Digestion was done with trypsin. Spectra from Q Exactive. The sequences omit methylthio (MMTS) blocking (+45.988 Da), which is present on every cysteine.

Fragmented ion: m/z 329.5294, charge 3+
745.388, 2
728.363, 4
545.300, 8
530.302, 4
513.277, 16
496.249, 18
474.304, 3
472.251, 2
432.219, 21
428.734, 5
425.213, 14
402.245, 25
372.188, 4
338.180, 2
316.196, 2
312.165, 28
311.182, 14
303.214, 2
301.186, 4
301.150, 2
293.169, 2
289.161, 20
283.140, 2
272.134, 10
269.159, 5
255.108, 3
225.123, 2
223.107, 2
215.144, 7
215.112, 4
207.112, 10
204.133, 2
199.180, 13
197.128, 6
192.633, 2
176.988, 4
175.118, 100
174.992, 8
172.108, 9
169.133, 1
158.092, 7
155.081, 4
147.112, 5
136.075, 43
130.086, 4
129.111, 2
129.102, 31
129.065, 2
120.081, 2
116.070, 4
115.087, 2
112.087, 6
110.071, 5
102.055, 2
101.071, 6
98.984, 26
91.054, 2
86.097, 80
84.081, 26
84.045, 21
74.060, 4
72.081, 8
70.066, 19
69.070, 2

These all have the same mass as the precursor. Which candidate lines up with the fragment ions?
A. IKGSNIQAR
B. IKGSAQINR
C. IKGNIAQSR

Choice B (IKGSAQINR). Matched b and y ions per candidate: 2 for A, 6 for B and 2 for C.

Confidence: very strong
Marked peaks: 175.118: y1, 289.161: y2, 402.245: y3, 530.302: y4, 745.388: y7, 293.169: b6²⁺, 158.092: y1-NH3, 272.134: y2-NH3, 513.277: y4-NH3, 728.363: y7-NH3, 428.734: y8-NH3²⁺, 84.045: Imm-Q-NH3, 84.081: Imm-K-NH3, 86.097: Imm-L/I, 101.071: Imm-Q, 112.087: Imm-R-NH3